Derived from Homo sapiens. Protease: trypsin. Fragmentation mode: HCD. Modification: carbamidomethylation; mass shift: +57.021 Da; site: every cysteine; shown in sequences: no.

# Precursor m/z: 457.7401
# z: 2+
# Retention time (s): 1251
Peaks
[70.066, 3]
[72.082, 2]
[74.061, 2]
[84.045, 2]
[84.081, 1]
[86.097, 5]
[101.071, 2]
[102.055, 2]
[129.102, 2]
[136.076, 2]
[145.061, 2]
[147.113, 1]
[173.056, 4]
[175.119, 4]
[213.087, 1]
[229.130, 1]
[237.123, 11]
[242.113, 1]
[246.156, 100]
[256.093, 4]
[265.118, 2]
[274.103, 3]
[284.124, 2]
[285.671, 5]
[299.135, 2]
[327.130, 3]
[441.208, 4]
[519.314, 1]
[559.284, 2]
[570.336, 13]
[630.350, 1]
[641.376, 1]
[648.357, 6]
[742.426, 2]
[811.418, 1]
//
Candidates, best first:
* [+43.0058]-ETAPAVQR [high, 98%]
Modified residues: carbamylation on the N-terminus; Formula: C37H63N13O14; Calculated monoisotopic mass: 913.4617 Da; Intensity explained: 27%; Backbone bonds with an ion: 4 of 7; Species: Homo sapiens; Measured neutral mass: 913.466 Da
Assignments:
- 175.119: y1
- 570.336: y5
- 285.671: y5²⁺
- 641.376: y6
- 742.426: y7
- 173.056: b1
- 274.103: b2
- 256.093: b2-H2O
- 327.130: b3-H2O
- 145.061: a1
- 70.066: imm(P)
- 72.082: imm(V)
- 74.061: imm(T)
- 84.045: imm(E-H2O)
- 101.071: imm(Q)
- 102.055: imm(E)